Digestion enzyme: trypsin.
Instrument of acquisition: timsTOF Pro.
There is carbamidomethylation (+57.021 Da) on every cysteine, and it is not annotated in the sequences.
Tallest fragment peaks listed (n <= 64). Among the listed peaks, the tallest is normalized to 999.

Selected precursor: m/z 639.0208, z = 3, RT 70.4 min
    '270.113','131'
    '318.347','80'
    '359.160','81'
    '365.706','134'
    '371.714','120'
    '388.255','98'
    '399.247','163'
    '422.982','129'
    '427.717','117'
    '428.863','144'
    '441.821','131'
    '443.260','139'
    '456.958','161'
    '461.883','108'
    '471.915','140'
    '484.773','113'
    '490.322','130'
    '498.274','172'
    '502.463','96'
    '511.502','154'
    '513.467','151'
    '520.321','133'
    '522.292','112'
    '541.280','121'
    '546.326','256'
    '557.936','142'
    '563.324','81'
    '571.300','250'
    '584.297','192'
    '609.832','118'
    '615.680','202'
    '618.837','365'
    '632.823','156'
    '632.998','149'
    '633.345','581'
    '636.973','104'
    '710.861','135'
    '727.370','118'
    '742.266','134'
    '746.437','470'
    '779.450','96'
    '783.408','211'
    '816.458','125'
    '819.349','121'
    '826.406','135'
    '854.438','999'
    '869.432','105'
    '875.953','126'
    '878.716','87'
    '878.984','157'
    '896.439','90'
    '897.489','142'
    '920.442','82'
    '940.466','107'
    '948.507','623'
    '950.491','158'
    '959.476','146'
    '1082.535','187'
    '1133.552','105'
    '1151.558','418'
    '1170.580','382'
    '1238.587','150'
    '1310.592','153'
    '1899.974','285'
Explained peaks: y3 +LQK (388.26), y5 +SA (546.33), y6 +S (633.35), y7 +I (746.44), y9 +DS (948.51), b6 (498.27), b9 +LDG (783.41), b10 +A (854.44), y8-NH3 (816.46), y10-H2O++ (522.29), b11-NH3 (950.49), b13-H2O (1151.56), b19-H2O++ (875.95), prec-H2O+++ (633.00)
Shortlist: {"AAAGRALDGALDSISSALQK": 0.90}
Elemental formula: C80H139N25O29 | Theoretical neutral mass: 1914.0171 Da | Mass error: +12.3 ppm | Bond coverage: 8 of 19 | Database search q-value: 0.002 | Observed mass: 1914.041 Da | Stretches of unproven order: A1-A6, L7-G9, D12-S13, S16-A17, L18-K20